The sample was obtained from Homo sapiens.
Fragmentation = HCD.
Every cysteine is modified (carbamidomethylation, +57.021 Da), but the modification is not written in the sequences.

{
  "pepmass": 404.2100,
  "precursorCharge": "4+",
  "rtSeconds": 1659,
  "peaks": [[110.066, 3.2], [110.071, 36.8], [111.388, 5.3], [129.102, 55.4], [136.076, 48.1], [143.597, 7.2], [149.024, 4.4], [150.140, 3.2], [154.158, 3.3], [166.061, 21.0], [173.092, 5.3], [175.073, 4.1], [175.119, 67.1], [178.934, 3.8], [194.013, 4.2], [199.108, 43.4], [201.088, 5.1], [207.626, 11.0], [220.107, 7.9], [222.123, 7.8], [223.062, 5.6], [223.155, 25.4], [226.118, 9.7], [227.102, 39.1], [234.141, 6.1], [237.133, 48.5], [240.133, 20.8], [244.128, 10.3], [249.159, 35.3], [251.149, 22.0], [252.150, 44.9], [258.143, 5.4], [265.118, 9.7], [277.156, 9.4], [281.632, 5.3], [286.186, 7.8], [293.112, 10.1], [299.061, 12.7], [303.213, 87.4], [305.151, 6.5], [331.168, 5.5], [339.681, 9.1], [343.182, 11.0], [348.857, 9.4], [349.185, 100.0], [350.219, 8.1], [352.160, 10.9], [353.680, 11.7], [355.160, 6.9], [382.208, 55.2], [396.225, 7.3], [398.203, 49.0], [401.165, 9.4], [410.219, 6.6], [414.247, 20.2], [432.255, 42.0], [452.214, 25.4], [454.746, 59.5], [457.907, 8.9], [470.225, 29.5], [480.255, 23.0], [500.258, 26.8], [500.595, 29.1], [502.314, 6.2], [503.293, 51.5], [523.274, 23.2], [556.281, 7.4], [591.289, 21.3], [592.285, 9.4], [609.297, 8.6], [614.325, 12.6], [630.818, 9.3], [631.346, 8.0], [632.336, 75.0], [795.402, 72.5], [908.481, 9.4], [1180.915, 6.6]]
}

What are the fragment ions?
y1 +R 175.119 | y2 +K 303.213 | y3 +Q(+0.98) 432.255 | y4 +A 503.293 | y4++ 252.150 | y5 +E 632.336 | y6 +Y 795.402 | y6++ 398.203 | y7 +I 908.481 | y7++ 454.746 | y8++ +H 523.274 | y8+++ 349.185 | y9+++ +V 382.208 | b2 +PE 227.102 | b4 +KD 470.225 | b6++ +VH 353.680 | b7++ +I 410.219 | y2-NH3 286.186 | y2-NH3++ 143.597 | y3-H2O 414.247 | y5-H2O 614.325 | b4-H2O 452.214 | a2 199.108 | int(EA-CO) 173.092 | int(EA) 201.088 | int(HI-CO) 223.155 | int(VH) 237.133 | int(EK-H2O) 240.133 | int(KD) 244.128 | int(IY-CO) 249.159 | int(HI) 251.149 | int(EK) 258.143 | int(YE-CO) 265.118 | int(IY) 277.156 | int(YE) 293.112 | int(VHI) 350.219 | int(DVH) 352.160 | int(KDVH) 480.255 | imm(H) 110.071 | imm(Y) 136.076

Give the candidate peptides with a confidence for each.
PEKDVHIYEAQ(+0.98)KR
Estimated probability: 90%
Runners-up: none

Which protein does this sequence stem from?
Protein N-lysine methyltransferase METTL21A (METTL21A, Q8WXB1), residues 200 to 212.

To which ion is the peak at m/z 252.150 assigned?
The ion observed at m/z 252.150 is y4++. It represents the last 4 residues (AQKR), charge 2+.

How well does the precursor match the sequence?
A theoretical m/z of 404.2125 puts the error at -6.2 ppm.

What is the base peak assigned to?
You are looking at y8+++ at m/z 349.185, which corresponds to the last 8 residues (HIYEAQKR), charge 3+.